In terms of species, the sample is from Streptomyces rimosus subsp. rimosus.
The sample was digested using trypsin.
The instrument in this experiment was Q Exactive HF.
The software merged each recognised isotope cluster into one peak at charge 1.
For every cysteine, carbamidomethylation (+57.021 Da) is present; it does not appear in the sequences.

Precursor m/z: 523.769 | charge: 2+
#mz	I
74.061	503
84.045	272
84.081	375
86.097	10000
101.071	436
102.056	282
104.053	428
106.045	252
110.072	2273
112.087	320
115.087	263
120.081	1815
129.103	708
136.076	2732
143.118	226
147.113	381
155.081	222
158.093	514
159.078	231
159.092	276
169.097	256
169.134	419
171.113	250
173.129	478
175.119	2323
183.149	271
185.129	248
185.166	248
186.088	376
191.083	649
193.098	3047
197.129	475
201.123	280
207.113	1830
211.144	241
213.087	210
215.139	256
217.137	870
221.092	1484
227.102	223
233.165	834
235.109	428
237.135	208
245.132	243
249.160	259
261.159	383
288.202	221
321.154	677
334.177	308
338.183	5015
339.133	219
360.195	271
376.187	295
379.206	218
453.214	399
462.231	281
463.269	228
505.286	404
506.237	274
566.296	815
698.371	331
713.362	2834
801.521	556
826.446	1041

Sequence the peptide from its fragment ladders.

Precursor neutral mass is 1045.523 Da (m/z 523.769, charge state 2+).

The y-ion series, read from the C-terminus, with a start of 19.018 (water plus a proton):
y1 175.119: +156.101 = R
y2 338.183: +163.064 = Y
y3 453.214: +115.031 = D
y4 566.296: +113.082 = L/I
y5 713.362: +147.066 = F
y6 826.446: +113.084 = L/I
How far from the last y ion to MH+? 220.08 = a gap (could be G + Y, in either order)

Reading the b ions from the N-terminus, with a proton (1.007) as the start:
b2 221.092: +220.085 = a gap (could be G + Y, in either order)
b3 334.177: +113.085 = L/I

Together the steps give [220.085 Da]LFLDYR, with each open stretch written as its mass. L is written for L/I.

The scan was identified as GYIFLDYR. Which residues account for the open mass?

The gap of 220.085 is GY, calculated 220.085.
The peptide's calculated mass is 1045.523 Da.

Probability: 0.99
Peak annotations:
immonium L/I: 86.10
immonium R-NH3: 112.09
immonium F: 120.08
immonium Y: 136.08
y(1)-NH3: 158.09
y(1): 175.12
a(2): 193.10
b(2): 221.09
int(IF-CO): 233.17
int(IF): 261.16
y(2)-NH3: 321.15
b(3): 334.18
y(2): 338.18
int(FLD): 376.19
y(3): 453.21
y(4): 566.30
y(5): 713.36
y(6): 826.45